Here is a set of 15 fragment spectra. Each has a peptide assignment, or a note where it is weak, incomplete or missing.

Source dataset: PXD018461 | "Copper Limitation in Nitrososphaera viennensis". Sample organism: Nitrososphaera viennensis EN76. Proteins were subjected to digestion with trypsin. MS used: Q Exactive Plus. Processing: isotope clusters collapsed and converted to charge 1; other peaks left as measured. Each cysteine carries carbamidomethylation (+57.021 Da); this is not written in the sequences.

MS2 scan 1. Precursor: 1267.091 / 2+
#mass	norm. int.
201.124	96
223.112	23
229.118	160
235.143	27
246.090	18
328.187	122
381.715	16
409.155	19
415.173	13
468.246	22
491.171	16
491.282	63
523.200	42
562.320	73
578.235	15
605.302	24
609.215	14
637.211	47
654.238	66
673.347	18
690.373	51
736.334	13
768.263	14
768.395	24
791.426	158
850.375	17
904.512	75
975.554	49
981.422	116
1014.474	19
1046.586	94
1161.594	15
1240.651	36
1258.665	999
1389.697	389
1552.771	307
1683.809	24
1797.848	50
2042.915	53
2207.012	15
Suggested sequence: DIVYGGMNMYMPDAAITQAGSTVK - high, 99%
Modifications: none | Observed mass: 2532.167 Da
Identified fragments:
1258.665,y_13
1389.697,y_14
1552.771,y_15
229.118,b_2
791.426,y_8
328.187,b_3
981.422,b_9
201.124,a_2
1046.586,y_11
904.512,y_9
562.320,y_6
491.282,y_5
2042.915,b_19
690.373,y_7
1797.848,y_17
975.554,y_10
1240.651,y_13-H2O
1683.809,y_16
605.302,b_6
468.246,internal-PDAAI
409.155,internal-NMY
673.347,y_7-NH3
246.090,internal-MN
850.375,b_8
736.334,b_7

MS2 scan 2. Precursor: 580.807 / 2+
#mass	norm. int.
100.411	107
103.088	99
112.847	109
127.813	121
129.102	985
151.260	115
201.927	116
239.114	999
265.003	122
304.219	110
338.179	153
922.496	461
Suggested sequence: THVFTLETGR - low, 60%
Observed mass: 1159.599 Da
Identified fragments:
239.114,b_2
922.496,y_8
338.179,b_3

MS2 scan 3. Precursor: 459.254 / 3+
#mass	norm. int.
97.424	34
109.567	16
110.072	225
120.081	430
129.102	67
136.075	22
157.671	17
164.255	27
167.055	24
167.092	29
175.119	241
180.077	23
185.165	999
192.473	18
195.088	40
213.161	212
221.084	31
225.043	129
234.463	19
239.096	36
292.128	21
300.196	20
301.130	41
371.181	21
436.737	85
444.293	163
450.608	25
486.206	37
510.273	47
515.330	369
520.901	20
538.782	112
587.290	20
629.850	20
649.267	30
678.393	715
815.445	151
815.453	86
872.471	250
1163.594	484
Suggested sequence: VLSGFGHYAGLVR - high, 99%
Modifications: none | Observed mass: 1374.740 Da
Identified fragments:
185.165,a_2
678.393,y_6
1163.594,y_11
120.081,Imm-F
515.330,y_5
872.471,y_8
175.119,y_1
110.072,Imm-H
213.161,b_2
444.293,y_4
538.782,y_10++
815.453,y_7
436.737,y_8++
510.273,y_9++
301.130,internal-HY
195.088,internal-GH
167.092,internal-GH-CO
136.075,Imm-Y
292.128,internal-SGF
300.196,b_3

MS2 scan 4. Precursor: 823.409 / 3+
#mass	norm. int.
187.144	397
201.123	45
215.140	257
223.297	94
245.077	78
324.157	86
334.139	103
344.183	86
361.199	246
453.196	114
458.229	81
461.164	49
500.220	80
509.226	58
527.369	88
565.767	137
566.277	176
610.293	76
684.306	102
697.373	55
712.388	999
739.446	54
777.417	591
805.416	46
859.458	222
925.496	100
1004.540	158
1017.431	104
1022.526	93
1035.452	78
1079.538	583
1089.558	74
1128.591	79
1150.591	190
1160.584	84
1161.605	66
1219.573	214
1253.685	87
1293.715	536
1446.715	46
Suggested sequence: AHSAPGYYSTLAVAGYFPPEELK - fairly high, 90%
Modifications: none | Observed mass: 2467.205 Da
Identified fragments:
712.388,y_6
1079.538,y_9
187.144,internal-TL-CO
215.140,internal-TL
859.458,y_7
1219.573,b_12
1150.591,y_10
565.767,b_11-H2O++
453.196,internal-PPEE
1017.431,b_10-H2O
684.306,b_7
1022.526,y_8
324.157,internal-PPE
1035.452,b_10
610.293,b_12++
509.226,b_10-H2O++
1446.715,b_15

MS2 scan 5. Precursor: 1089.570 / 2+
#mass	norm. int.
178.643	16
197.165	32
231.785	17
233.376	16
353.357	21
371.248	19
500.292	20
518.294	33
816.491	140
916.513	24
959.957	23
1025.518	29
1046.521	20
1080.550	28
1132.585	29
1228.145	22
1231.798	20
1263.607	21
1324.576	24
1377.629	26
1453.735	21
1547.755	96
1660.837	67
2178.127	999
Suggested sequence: KFLELGLDTDDDLRDATIK - fairly high, 90%
Modifications: none | Observed mass: 2177.125 Da
Identified fragments:
2178.127,prec
816.491,y_7
1547.755,y_14
1660.837,y_15
518.294,b_4
1025.518,y_18++
1132.585,b_10
1080.550,prec-H2O++
916.513,b_8

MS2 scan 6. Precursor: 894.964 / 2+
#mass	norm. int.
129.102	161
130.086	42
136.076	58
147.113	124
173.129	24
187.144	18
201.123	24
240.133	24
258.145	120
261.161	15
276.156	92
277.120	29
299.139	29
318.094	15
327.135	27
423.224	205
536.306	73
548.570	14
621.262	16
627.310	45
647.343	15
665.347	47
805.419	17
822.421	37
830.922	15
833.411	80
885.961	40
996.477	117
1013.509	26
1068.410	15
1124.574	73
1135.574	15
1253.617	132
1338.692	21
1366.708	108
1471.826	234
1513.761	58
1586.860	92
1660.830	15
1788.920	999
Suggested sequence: SDDFRVLYKEIFEK - high, 99%
Modifications: none | Observed mass: 1787.913 Da
Identified fragments:
1788.920,prec
1471.826,y_11
423.224,y_3
129.102,y_1-H2O
1253.617,b_10
147.113,y_1
258.145,y_2-H2O
996.477,b_8
1366.708,b_11
276.156,y_2
1586.860,y_12
833.411,b_7
536.306,y_4
1124.574,b_9
1513.761,b_12
136.076,Imm-Y
665.347,y_5
627.310,b_10++
130.086,y_1-NH3
885.961,prec-H2O++
277.120,internal-FE
805.419,a_7
621.262,b_5
647.343,y_5-H2O
318.094,b_3
261.161,internal-IF

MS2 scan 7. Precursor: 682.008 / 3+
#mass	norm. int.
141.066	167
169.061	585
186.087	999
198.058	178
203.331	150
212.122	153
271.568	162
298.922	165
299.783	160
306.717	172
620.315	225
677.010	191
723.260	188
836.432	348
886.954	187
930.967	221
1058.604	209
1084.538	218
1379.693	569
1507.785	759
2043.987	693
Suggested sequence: ANSTYKAESSRGDEFLLR - low, 60%
Observed mass: 2043.002 Da
Identified fragments:
186.087,b_2
1507.785,y_13
169.061,b_2-NH3
1379.693,y_12
620.315,y_16+++

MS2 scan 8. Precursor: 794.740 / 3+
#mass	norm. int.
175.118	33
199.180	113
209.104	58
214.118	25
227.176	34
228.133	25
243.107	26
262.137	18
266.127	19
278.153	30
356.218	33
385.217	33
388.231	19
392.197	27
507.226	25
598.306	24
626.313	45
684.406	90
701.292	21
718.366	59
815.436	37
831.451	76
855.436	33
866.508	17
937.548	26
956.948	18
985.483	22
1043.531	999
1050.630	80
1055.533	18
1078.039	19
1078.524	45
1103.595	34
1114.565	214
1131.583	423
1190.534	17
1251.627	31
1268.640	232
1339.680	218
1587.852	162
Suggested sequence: RIDTVVMSTQHAPDIGMNQLR - fairly high, 90%
Modifications: none | Observed mass: 2381.198 Da
Identified fragments:
1043.531,y_9
1131.583,b_10
1268.640,b_11
1339.680,b_12
1114.565,y_10
684.406,b_6
831.451,y_7
718.366,y_6
209.104,internal-HA
626.313,y_11++
815.436,b_7
1103.595,a_10
385.217,b_3
175.118,y_1
1251.627,y_11
243.107,internal-NQ
266.127,internal-QH

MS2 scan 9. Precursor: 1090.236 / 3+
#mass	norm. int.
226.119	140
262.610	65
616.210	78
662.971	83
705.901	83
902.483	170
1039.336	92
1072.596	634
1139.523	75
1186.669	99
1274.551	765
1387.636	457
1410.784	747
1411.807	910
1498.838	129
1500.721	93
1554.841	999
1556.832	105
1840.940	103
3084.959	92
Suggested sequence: VRDELSTADDGDIITLGSPQLGLEELATLAR - low, 60%
Observed mass: 3267.686 Da
Identified fragments:
1554.841,y_15
1274.551,b_12
1410.784,y_13
1072.596,y_10
1387.636,b_13
902.483,y_8
226.119,internal-PQ
1500.721,b_14
705.901,y_13++

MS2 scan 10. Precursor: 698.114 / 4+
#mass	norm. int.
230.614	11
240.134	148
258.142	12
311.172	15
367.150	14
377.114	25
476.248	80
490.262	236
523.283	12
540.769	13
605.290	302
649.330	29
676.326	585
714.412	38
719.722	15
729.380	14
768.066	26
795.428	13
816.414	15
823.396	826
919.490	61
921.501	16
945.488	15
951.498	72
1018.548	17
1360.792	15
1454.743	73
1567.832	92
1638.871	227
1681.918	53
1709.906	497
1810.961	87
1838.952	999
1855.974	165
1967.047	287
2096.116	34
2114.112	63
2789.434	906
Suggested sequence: LREWSGSLSGRPQLAAEKFADSVER - fairly high, 90%
Modifications: none | Observed mass: 2788.427 Da
Identified fragments:
1838.952,b_17
2789.434,prec
823.396,y_7
676.326,y_6
1709.906,b_16
605.290,y_5
1967.047,b_18
490.262,y_4
1638.871,b_15
1567.832,b_14
1810.961,a_17
476.248,y_8++
1454.743,b_13
951.498,y_8
2114.112,b_19
1681.918,a_16
2096.116,b_19-H2O
540.769,y_9++
523.283,b_14+++

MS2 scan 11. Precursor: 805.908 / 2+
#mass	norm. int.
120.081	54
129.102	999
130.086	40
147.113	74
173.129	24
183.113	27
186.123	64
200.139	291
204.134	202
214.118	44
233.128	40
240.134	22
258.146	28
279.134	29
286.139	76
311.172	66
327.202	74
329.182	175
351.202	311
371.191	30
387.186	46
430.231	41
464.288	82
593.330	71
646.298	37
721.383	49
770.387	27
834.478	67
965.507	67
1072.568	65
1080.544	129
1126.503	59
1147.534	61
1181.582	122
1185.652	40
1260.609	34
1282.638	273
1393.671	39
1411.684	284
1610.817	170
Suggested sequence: AKETTDMLQEIFGK - high, 99%
Modifications: none | Observed mass: 1609.801 Da
Identified fragments:
129.102,y_1-H2O
351.202,y_3
200.139,b_2
1411.684,y_12
1282.638,y_11
204.134,y_2
329.182,b_3
1610.817,prec
1080.544,y_9
1181.582,y_10
464.288,y_4
147.113,y_1
593.330,y_5
834.478,y_7
965.507,y_8
311.172,b_3-H2O
186.123,y_2-H2O
1147.534,b_10
120.081,Imm-F
721.383,y_6
430.231,b_4
130.086,y_1-NH3
1393.671,y_12-H2O
646.298,b_6
1260.609,b_11
371.191,internal-LQE
258.146,internal-KE
183.113,b_2-NH3
770.387,y_13++
240.134,internal-KE-H2O

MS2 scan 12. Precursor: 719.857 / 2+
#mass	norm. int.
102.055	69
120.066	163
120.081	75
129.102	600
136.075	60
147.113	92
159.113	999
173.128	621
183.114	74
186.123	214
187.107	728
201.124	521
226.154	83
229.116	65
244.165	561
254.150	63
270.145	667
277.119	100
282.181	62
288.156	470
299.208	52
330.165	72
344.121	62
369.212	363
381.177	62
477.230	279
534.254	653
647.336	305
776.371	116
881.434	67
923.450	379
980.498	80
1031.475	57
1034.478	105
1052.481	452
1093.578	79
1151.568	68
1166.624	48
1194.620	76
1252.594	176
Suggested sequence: SVTVEFELGKGGDT - high, 99%
Modifications: none | Observed mass: 1437.699 Da
Identified fragments:
159.113,a_2
187.107,b_2
270.145,b_3-H2O
534.254,y_6
173.128,internal-VT-CO
201.124,internal-VT
288.156,b_3
1052.481,y_10
923.450,y_9
369.212,b_4-H2O
647.336,y_7
477.230,y_5
186.123,internal-GK
1252.594,y_12
120.066,y_1
776.371,y_8
1034.478,y_10-H2O
277.119,internal-EF
120.081,Imm-F
183.114,internal-VT-H2O
330.165,internal-TVE
102.055,y_1-H2O
1151.568,y_11
229.116,internal-VE
299.208,internal-LGK

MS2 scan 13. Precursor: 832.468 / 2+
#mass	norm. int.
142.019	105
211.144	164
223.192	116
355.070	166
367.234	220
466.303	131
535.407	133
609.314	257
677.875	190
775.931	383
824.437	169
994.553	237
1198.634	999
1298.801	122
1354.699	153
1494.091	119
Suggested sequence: IPVGVGFGISKPEHAR - high, 99%
Modifications: none | Observed mass: 1662.921 Da
Identified fragments:
1198.634,y_11
775.931,y_15++
609.314,y_5
994.553,y_9
367.234,b_4
677.875,y_13++
824.437,y_7
211.144,b_2
1354.699,y_13
466.303,b_5

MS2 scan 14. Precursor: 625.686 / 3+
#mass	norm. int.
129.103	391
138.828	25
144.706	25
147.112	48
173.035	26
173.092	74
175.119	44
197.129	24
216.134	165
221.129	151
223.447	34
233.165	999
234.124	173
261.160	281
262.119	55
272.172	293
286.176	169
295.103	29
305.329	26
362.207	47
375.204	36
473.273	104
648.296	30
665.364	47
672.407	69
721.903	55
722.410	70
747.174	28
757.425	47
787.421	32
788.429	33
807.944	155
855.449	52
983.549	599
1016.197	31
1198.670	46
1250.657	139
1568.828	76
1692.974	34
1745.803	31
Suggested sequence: FLTAIMSKPVDKAPSAAK - high, 99%
Modifications: none | Observed mass: 1874.036 Da
Identified fragments:
233.165,a_2
983.549,y_10
129.103,y_1-H2O
261.160,b_2
286.176,internal-LTA
216.134,internal-SK
807.944,y_16++
473.273,y_5
1568.828,b_15-H2O
173.092,internal-TA
722.410,y_14++ M+1
672.407,y_7
721.903,y_14++
147.112,y_1
665.364,y_13++
757.425,y_15++
362.207,b_3
1198.670,y_12
787.421,y_8
197.129,internal-PV

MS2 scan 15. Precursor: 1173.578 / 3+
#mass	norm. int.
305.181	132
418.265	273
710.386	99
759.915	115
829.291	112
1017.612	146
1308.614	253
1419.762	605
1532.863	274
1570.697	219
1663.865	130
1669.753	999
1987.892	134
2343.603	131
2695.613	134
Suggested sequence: TYSTVGLREDADMMVWMISDSIEKTQILASK - fairly high, 90%
Modifications: none | Observed mass: 3517.712 Da
Identified fragments:
1669.753,b_15
1419.762,y_13
1532.863,y_14
418.265,y_4
1308.614,b_12
1570.697,b_14
1017.612,y_9
305.181,y_3
1663.865,y_15
710.386,y_13++